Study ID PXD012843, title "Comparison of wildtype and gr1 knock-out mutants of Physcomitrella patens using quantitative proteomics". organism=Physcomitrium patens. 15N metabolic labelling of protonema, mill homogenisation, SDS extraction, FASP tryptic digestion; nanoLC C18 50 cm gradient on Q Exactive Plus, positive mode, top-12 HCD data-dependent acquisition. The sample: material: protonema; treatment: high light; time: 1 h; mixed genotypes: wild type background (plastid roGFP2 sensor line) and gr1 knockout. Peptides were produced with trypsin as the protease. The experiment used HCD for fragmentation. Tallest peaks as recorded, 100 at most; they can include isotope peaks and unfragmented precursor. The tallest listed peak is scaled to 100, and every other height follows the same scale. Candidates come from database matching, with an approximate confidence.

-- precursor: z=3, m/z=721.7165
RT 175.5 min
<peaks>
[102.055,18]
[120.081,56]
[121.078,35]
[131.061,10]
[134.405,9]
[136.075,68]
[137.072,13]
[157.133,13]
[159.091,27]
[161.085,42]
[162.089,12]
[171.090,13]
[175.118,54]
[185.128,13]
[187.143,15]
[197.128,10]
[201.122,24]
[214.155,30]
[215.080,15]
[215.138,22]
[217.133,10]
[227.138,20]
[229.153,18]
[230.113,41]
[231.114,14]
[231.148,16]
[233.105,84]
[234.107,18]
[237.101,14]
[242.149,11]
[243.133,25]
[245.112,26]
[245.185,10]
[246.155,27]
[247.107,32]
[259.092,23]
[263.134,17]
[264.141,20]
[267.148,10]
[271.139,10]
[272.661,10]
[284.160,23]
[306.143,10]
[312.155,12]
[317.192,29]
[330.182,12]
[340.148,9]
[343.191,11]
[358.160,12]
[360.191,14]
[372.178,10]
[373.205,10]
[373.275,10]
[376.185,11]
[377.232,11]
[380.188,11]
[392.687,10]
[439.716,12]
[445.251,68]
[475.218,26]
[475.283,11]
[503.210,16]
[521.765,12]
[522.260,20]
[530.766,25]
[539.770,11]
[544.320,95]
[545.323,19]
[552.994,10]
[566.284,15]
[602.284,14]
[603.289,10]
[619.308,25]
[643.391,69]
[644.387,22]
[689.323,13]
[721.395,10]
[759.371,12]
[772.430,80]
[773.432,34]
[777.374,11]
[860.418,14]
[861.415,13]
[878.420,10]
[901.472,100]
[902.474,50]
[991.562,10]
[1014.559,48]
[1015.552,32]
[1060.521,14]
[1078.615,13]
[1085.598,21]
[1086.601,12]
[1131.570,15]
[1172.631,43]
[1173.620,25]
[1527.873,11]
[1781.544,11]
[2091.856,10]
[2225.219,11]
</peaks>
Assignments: 175.118 (y1), 246.155 (y2), 317.192 (y3), 445.251 (y4), 544.320 (y5), 272.661 (y5^2), 643.391 (y6), 772.430 (y7), 901.472 (y8), 1014.559 (y9), 1085.598 (y10), 1172.631 (y11), 242.149 (b2), 619.308 (b5), 777.374 (b7), 878.420 (b8), 340.148 (b3-17), 503.210 (b4-17), 602.284 (b5-17), 759.371 (b7-18), 860.418 (b8-18), 1060.521 (b10-18), 1131.570 (b11-18), 214.155 (a2), 157.133 (int(AL-28)), 185.128 (int(AL)), 187.143 (int(TI-28)), 197.128 (int(TI-18)), 201.122 (int(IS)), 215.138 (int(TI)), 243.133 (int(LE)), 259.092 (int(EE)), 271.139 (int(QAA)), 358.160 (int(EEV)), 372.178 (int(LEE)), 373.205 (int(SATI)), 102.055 (immonium E), 136.075 (immonium Y), 545.323 (y5 M+1), 603.289 (b5-17 M+1), 773.432 (y7 M+1), 861.415 (b8-18 M+1), 902.474 (y8 M+1), 1086.601 (y10 M+1)
Peptide candidates:
* QLDYVSATISALEEVVQAAR [0.99]
Calculated monoisotopic mass: 2162.1219 Da
Precursor mass error: +2.7 ppm
Share of listed intensity explained: 55%
Species: Physcomitrium patens